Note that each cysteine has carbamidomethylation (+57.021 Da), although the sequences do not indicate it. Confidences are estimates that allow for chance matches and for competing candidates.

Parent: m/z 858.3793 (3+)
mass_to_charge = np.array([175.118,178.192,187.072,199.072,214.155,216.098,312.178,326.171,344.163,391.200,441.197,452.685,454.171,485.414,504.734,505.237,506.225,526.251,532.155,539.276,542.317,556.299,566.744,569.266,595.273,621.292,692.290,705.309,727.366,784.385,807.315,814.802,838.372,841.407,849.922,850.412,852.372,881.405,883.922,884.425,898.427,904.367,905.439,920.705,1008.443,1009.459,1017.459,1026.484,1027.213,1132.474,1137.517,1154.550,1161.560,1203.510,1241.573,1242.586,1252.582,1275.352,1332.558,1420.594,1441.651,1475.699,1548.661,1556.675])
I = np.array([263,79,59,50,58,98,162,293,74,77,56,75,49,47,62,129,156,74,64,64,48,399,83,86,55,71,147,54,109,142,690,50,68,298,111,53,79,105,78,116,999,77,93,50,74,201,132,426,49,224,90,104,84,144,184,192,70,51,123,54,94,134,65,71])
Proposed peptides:
#1 KFDDGEDPLDAESQQGGGGNPFHR: very high, 99%
Modifications: none; Molecular formula: C108H157N33O41; Theoretical neutral mass: 2572.1215 Da; Backbone bonds with an ion: 18 of 23; From protein: DnaJ homolog subfamily C member 3 (DNAJC3, Q13217); Position in protein: 457-480
Peak identities:
- y1, 175.118
- int(GE), 187.072
- int(SQ), 216.098
- y2, 312.178
- int(DPL), 326.171
- b3, 391.200
- y9-NH3++, 441.197
- b8++, 452.685
- y10-NH3++, 505.237
- b4, 506.225
- int(PLDAE), 526.251
- y4-NH3, 539.276
- y4, 556.299
- b10++, 566.744
- y11-NH3++, 569.266
- y12++, 621.292
- b6, 692.290
- y6, 727.366
- y7, 784.385
- b7, 807.315
- b15++, 838.372
- y8, 841.407
- p-H2O+++, 852.372
- y9-NH3, 881.405
- y17++, 883.922
- y17++ isotope, 884.425
- y9, 898.427
- b8, 904.367
- y10-NH3, 1009.459
- b9, 1017.459
- y10, 1026.484
- b10, 1132.474
- y11-NH3, 1137.517
- y11, 1154.550
- b11, 1203.510
- y12, 1241.573
- y12 isotope, 1242.586
- b12, 1332.558
- y14, 1441.651
- y15, 1556.675

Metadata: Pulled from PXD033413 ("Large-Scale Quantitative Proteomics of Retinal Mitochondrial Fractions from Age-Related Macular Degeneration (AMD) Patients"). Sample: Homo sapiens. The sample: material: retinal pigment epithelium, organelle-enriched fraction; clinical group: no AMD (Minnesota Grading System stage 1). The proteins were cleaved with trypsin. Source instrument: Orbitrap Fusion Lumos.